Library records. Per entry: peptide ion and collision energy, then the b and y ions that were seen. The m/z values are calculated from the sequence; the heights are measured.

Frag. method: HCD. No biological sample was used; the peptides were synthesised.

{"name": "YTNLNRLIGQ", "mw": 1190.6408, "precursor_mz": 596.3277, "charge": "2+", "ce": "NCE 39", "x": [700.410, 204.098, 147.076, 813.494, 927.537, 586.367, 1028.585, 317.182, 1045.579, 265.118, 430.266, 875.473, 438.240, 606.288], "intensity": [999, 938, 652, 398, 306, 204, 102, 82, 51, 31, 20, 20, 10, 10], "assignment": ["y6", "y2", "y1", "y7", "y8", "y5", "y9", "y3", "b9", "b2", "y4", "b7", "b7^2+", "b5"]}

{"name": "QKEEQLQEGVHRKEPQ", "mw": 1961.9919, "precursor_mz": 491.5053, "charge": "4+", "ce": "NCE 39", "x": [244.129, 147.076, 794.427, 475.762, 540.283, 397.717, 657.368, 950.517, 604.313, 643.305, 386.203, 447.251, 1079.559], "intensity": [999, 490, 170, 150, 120, 100, 100, 100, 70, 60, 40, 40, 40], "assignment": ["y2", "y1", "y6", "y8^2+", "y9^2+", "y6^2+", "y5", "y8", "y10^2+", "b5", "b3", "y7^2+", "y9"]}

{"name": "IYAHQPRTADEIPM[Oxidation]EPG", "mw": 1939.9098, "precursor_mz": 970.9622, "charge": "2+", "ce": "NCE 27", "x": [1395.702, 546.223, 884.920, 1282.617, 1328.615, 698.354, 173.092, 613.309, 820.398, 1153.575, 485.251, 641.812, 746.881, 797.370, 302.135, 1456.674, 1768.832, 659.307, 933.446, 1038.548], "intensity": [999, 699, 460, 250, 190, 160, 150, 150, 140, 90, 80, 60, 60, 60, 40, 40, 40, 30, 20, 20], "assignment": ["b12", "y5", "b15^2+", "b11", "y12", "b12^2+", "y2", "b5", "b14^2+", "b10", "b4", "b11^2+", "b13^2+", "y14^2+", "y3", "y13", "b15", "y6", "b16^2+", "b9"]}

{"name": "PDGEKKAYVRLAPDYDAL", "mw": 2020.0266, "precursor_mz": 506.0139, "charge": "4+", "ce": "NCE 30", "x": [770.910, 132.102, 514.275, 606.972, 909.955, 664.870, 203.139, 852.441, 213.087, 443.582, 399.151, 328.174, 568.630, 630.651, 527.246, 629.351, 363.693, 572.809, 655.341, 475.933, 270.108, 445.224, 494.759, 713.396, 726.378, 889.441, 1328.732], "intensity": [999, 759, 719, 679, 669, 450, 210, 160, 150, 110, 80, 70, 70, 70, 50, 50, 40, 40, 40, 30, 20, 20, 20, 20, 20, 20, 10], "assignment": ["b14^2+", "y1", "b14^3+", "b16^3+", "b16^2+", "b12^2+", "y2", "b15^2+", "b2", "b12^3+", "b4", "b6^2+", "b15^3+", "b17^3+", "b5", "b11^2+", "b7^2+", "b10^2+", "b6", "b13^3+", "b3", "b8^2+", "b9^2+", "b13^2+", "b7", "b8", "b12"]}

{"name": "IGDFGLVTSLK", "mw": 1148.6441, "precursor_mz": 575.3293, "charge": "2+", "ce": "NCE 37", "x": [1036.567, 448.277, 717.451, 286.140, 547.345, 171.113, 347.229, 864.519, 979.546, 490.230, 147.113, 660.429, 260.197, 433.208, 890.462], "intensity": [999, 939, 869, 799, 529, 480, 460, 460, 310, 250, 240, 210, 190, 130, 20], "assignment": ["y10", "y4", "y7", "b3", "y5", "b2", "y3", "y8", "y9", "b5", "y1", "y6", "y2", "b4", "b9"]}

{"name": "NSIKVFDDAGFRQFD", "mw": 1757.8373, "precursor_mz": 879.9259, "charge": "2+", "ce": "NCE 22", "x": [840.400, 1217.522, 813.407, 542.330, 955.427, 1316.591, 315.166, 804.425, 722.846, 919.452, 779.388, 739.873, 822.904, 281.113, 689.398, 1070.454, 565.273, 1444.686, 202.082, 443.261, 769.363, 134.045], "intensity": [999, 920, 789, 736, 631, 631, 579, 552, 473, 421, 394, 263, 263, 237, 210, 210, 184, 184, 158, 158, 131, 79], "assignment": ["y7", "y10", "b14^2+", "b5", "y8", "y11", "b3", "b7", "y12^2+", "b8", "y13^2+", "b13^2+", "y14^2+", "y2", "b6", "y9", "y4", "y12", "b2", "b4", "y6", "y1"]}

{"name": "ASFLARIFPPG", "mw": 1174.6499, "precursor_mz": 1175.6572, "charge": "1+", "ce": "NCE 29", "x": [906.520, 270.145, 646.367, 759.451, 417.213, 306.145, 490.266], "intensity": [999, 809, 759, 260, 190, 150, 150], "assignment": ["b8", "y3", "b6", "b7", "y4", "b3", "b5"]}

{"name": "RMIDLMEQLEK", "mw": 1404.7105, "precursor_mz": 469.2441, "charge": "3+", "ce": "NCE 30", "x": [516.260, 629.344, 646.341, 777.381, 147.113, 389.239, 760.384, 276.155, 401.233, 288.149, 890.465, 1017.486, 201.120, 889.427], "intensity": [999, 729, 420, 230, 130, 130, 130, 100, 70, 60, 30, 30, 10, 10], "assignment": ["b4", "b5", "y5", "y6", "y1", "y3", "b6", "y2", "b3", "b2", "y7", "b8", "b3^2+", "b7"]}

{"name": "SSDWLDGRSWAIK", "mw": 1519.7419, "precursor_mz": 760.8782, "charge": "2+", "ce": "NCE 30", "x": [616.333, 1261.560, 932.495, 147.113, 1374.644, 817.468, 1045.579, 260.197, 673.846, 290.098, 476.178, 1190.522, 631.283, 331.234, 1004.443, 604.345, 717.362, 917.411, 523.293, 589.262, 704.289, 175.071, 595.765], "intensity": [999, 899, 719, 709, 609, 509, 509, 420, 400, 290, 220, 210, 180, 160, 130, 120, 120, 110, 60, 50, 50, 40, 40], "assignment": ["y10^2+", "b11", "y8", "y1", "b12", "y7", "y9", "y2", "y11^2+", "b3", "b4", "b10", "b11^2+", "y3", "b9", "y5", "y12^2+", "b8", "y9^2+", "b5", "b6", "b2", "b10^2+"]}

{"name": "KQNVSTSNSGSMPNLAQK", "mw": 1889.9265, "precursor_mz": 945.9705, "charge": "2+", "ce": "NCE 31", "x": [946.459, 670.388, 945.482, 1421.669, 1221.553, 346.208, 257.161, 470.272, 275.171, 1032.514, 1233.589, 459.293, 801.429, 1146.557, 1334.637, 147.113, 1634.780, 773.370, 1090.512, 1616.770, 371.204, 557.304, 1432.649, 1520.737, 658.352, 859.427, 888.461, 1545.733, 573.336, 872.918, 881.923, 716.828, 745.384, 808.888, 1003.480, 1318.606, 545.760, 1762.839], "intensity": [999, 539, 360, 230, 210, 200, 150, 140, 130, 110, 110, 80, 80, 80, 80, 70, 70, 60, 60, 60, 50, 50, 50, 50, 40, 40, 40, 40, 30, 30, 30, 20, 20, 20, 20, 20, 10, 10], "assignment": ["b9", "y6", "y9", "y14", "b12", "y3", "b2", "b4", "y2", "y10", "y12", "y4", "y7", "y11", "y13", "y1", "y16", "b15^2+", "b11", "b16", "b3", "b5", "b14", "y15", "b6", "b8", "y8", "b15", "y5", "b17^2+", "y17^2+", "b14^2+", "b7", "b16^2+", "b10", "b13", "b11^2+", "y17"]}

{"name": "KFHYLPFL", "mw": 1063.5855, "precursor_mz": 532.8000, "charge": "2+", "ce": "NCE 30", "x": [689.377, 376.223, 393.719, 467.253, 132.102, 933.498, 279.170, 413.230, 576.293, 345.192, 395.218, 489.307, 276.171, 786.430], "intensity": [999, 929, 929, 430, 370, 370, 360, 200, 180, 130, 110, 90, 80, 80], "assignment": ["b5", "y3", "b6^2+", "b7^2+", "y1", "b7", "y2", "b3", "b4", "b5^2+", "y6^2+", "y4", "b2", "b6"]}